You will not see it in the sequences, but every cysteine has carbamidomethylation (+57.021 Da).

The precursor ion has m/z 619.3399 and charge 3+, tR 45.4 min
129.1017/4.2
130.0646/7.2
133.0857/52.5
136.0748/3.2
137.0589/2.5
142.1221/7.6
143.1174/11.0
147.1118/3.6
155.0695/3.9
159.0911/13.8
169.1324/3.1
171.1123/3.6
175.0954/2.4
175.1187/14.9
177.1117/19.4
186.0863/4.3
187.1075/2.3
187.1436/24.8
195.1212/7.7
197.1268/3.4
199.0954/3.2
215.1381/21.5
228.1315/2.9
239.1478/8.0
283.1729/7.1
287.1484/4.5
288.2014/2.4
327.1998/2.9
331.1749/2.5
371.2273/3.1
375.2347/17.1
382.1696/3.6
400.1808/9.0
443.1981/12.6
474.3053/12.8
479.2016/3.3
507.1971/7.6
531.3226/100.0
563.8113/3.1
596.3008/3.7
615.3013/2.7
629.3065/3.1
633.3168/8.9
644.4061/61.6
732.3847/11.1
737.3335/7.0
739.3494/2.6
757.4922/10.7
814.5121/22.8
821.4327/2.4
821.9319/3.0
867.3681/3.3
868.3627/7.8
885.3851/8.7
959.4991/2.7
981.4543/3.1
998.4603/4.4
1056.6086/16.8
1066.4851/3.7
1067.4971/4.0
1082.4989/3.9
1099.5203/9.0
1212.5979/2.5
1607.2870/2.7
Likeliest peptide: ITPSNTWGGQGLLGVSIR
ID confidence: almost certain, 99%
Modified residues: none; Chemical formula: C82H134N24O25; Calculated monoisotopic mass: 1854.9952 Da; Intensity explained: 59%; Bond coverage: 10 of 17
Peak identities: 143.1174 -> int(GL-CO) | 159.0911 -> imm(W) | 171.1123 -> int(GL) | 175.1187 -> y1 | 186.0863 -> int(GQ) | 187.1075 -> int(VS) | 187.1436 -> a2 | 197.1268 -> b2-H2O | 215.1381 -> b2 | 288.2014 -> y2 | 375.2347 -> y3 | 400.1808 -> int(TPSN) | 474.3053 -> y4 | 531.3226 -> y5 | 596.3008 -> b6-H2O | 644.4061 -> y6 | 757.4922 -> y7 | 814.5121 -> y8 | 821.4327 -> y16²⁺ | 821.9319 -> y16²⁺ iso1 | 1056.6086 -> y11 | 1082.4989 -> b11-NH3 | 1099.5203 -> b11 | 1212.5979 -> b12

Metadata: Experimental condition: material: salivary glands (mature females); extract: soluble protein, trypsin digest. Enzymatic digestion was performed using trypsin. Acquisition was done on Q Exactive Plus.